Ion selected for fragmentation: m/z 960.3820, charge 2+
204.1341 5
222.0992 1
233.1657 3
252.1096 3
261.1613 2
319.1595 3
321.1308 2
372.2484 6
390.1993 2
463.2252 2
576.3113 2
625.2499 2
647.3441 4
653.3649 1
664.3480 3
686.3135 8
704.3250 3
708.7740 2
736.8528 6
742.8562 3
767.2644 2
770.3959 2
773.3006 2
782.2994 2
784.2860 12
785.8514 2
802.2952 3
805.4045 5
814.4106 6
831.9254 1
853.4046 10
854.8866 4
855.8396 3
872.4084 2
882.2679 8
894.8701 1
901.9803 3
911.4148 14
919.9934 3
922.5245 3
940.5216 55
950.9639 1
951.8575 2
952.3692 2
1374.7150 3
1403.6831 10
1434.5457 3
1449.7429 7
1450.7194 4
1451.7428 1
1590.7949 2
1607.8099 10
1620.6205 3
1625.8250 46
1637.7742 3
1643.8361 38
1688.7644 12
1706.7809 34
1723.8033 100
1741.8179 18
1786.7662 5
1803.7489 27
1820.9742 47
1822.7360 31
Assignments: y4 = 463.2252 | y5 = 576.3113 | y6 = 647.3441 | y9 = 940.5216 | b2 = 252.1096 | y13-H3PO4 = 1403.6831 | y14-H3PO4++ = 785.8514 | b3-H3PO4 = 321.1308 | b7-H3PO4 = 882.2679
Leading candidate: NHS[+79.9663]GS[+79.9663]RT[+79.9663]PPVALNSSR (prob. 90%)
Mods: phosphorylation on S3, phosphorylation on S5 and phosphorylation on T7; Elemental formula: C68H117N26O33P3; Monoisotopic mass: 1918.7489 Da; Precursor error: +0.3 ppm; Bond coverage: 5 of 15; Protein: Serine/arginine repetitive matrix protein 2 (SRRM2, Q9UQ35); Residues: 2098-2113; Precursor neutral mass: 1918.749 Da

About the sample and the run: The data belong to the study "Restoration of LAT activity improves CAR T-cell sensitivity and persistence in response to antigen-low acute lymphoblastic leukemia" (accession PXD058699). The sample derives from Homo sapiens. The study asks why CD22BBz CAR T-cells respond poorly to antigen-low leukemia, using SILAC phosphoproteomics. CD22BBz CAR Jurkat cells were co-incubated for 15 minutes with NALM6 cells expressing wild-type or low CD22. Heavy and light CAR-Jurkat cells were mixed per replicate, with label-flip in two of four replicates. Enzyme: trypsin. The measurements were made on Q Exactive HF-X. Processing: isotope clusters collapsed and converted to charge 1; other peaks left as measured.